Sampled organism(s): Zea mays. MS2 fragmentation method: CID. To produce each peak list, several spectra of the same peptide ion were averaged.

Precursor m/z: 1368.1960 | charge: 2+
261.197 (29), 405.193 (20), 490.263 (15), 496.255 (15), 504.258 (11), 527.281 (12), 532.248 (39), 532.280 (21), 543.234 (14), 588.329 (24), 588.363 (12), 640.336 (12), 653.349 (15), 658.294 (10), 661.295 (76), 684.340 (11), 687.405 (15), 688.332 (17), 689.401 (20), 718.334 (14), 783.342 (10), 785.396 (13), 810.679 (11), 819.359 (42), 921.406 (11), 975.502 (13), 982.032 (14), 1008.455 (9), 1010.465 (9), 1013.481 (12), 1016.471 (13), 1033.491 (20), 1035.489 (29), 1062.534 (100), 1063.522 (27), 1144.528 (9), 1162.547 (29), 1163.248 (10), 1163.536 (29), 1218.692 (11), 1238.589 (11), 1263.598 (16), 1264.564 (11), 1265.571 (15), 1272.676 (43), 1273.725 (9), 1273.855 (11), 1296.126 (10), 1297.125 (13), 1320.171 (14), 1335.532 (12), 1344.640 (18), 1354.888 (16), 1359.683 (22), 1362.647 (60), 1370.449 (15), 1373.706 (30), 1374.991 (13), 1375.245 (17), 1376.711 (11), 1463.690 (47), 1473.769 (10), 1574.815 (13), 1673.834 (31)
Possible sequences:
1. PGFMVEGTTIETVTPIPYDVVNDLK: 0.99
PTMs: none
Calculated mass: 2734.3775 Da
Intensity explained: 57%
Bonds covered: 12 of 24
Residues the ladder does not order: P1-V5, T9-I10, P15-I16, P17-D19, V21-K25
Labelled peaks:
504.258 a5
532.248 b5
588.329 y5
661.295 b6
687.405 y6
688.332 internal-PYDVVN
718.334 b7
785.396 y7-NH3
819.359 b8
1033.491 b10
1062.534 y9
1063.522 y9 13C
1144.528 b11-H2O
1162.547 b11
1163.536 b11 13C
1263.598 b12
1272.676 y11
1344.640 b13-H2O
1359.683 precursor-NH3^2
1362.647 b13
1373.706 y12
1463.690 b14
1673.834 b16